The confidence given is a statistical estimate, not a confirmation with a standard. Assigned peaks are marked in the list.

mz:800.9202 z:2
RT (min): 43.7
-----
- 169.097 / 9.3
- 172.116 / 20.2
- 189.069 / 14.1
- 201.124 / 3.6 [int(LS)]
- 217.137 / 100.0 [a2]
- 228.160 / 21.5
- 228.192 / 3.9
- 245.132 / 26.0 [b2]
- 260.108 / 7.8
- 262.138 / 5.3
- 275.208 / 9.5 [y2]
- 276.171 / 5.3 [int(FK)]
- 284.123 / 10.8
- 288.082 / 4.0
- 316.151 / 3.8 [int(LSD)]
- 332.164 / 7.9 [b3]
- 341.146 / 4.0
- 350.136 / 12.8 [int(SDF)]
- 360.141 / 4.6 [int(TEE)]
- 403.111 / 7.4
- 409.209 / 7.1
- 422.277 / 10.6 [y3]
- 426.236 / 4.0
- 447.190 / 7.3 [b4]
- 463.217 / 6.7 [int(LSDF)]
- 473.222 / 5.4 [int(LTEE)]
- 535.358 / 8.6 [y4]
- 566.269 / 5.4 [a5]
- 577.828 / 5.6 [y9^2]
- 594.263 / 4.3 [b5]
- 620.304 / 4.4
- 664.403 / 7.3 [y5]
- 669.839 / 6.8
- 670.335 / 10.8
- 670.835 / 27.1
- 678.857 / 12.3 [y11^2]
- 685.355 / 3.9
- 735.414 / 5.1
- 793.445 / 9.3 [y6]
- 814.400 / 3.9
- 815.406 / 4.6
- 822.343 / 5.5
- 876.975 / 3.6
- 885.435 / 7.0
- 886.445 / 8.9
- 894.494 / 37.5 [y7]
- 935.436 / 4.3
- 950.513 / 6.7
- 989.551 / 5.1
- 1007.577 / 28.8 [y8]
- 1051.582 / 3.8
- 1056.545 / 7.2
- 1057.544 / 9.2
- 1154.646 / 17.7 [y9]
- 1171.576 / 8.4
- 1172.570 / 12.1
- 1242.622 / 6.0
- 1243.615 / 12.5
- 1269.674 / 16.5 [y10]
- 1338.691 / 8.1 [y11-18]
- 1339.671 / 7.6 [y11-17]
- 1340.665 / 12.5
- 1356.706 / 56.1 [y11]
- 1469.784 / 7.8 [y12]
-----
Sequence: MLSDFLTEELFKK
Conf.: very strong, 99%
Modifications: none; Theoretical neutral mass: 1599.8218 Da; Precursor error: +2.5 ppm; Explained intensity: 59%; Bond coverage: 11 of 12; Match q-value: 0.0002; Precursor neutral mass: 1599.826 Da; Residues whose order the peaks leave open: none
Probable co-eluting peptide: MGAPADGLAEYLFDK (2+, m/z 799.38): b2 189.069, b3 260.108, y2 262.138, y3 409.209, y5 685.355, y6 814.400, y7 885.435

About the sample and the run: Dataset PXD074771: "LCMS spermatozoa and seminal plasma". The sample was prepared from Equus caballus. Sample details: material: seminal plasma. Peptides were generated by digestion with trypsin. Instrument = Q Exactive HF; fragmentation = HCD.